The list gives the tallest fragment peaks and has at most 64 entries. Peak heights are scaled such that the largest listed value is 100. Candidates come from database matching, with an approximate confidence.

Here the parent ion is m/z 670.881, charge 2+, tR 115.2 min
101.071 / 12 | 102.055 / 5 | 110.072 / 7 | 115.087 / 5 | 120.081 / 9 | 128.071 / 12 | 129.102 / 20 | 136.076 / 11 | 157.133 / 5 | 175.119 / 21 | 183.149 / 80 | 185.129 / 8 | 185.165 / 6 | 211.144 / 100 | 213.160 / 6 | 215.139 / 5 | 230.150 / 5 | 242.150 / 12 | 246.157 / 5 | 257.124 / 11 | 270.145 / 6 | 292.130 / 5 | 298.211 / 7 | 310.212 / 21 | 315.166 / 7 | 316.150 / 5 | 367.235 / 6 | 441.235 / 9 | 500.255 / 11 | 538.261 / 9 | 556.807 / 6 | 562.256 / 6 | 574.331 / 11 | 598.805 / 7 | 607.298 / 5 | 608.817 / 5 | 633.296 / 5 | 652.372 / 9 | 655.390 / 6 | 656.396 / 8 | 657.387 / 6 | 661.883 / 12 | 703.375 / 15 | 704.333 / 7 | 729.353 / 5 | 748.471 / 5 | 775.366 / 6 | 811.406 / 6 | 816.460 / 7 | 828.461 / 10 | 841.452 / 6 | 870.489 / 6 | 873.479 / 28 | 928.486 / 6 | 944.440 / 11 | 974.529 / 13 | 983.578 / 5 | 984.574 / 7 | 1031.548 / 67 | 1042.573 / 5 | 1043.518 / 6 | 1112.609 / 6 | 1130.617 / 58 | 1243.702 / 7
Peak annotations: 101.071 -> immonium Q, 102.055 -> immonium E, 175.119 -> y1, 183.149 -> a2, 185.165 -> internal LV-CO, 211.144 -> b2, 213.160 -> internal LV, 246.157 -> y2, 310.212 -> b3, 315.166 -> internal VGTG, 367.235 -> b4, 556.807 -> y11-H2O 2+, 574.331 -> y5, 703.375 -> y6, 816.460 -> y7, 873.479 -> y8, 974.529 -> y9, 1031.548 -> y10, 1112.609 -> y11-H2O, 1130.617 -> y11, 1243.702 -> y12
Call: PLVGTGLETQVAR, probability 0.99
Formula: C58H101N17O19; Intensity explained: 60%; Backbone bonds with an ion: 10 of 12; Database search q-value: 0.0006; Measured neutral mass: 1339.747 Da; Residues the ladder does not order: T9-V11

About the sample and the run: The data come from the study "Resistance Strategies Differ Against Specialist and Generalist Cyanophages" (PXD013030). The sample: organism: Synechococcus; treatment: cyanophage infection. The digestion used trypsin. The mass spectrometer used was Q Exactive, with HCD as the fragmentation method.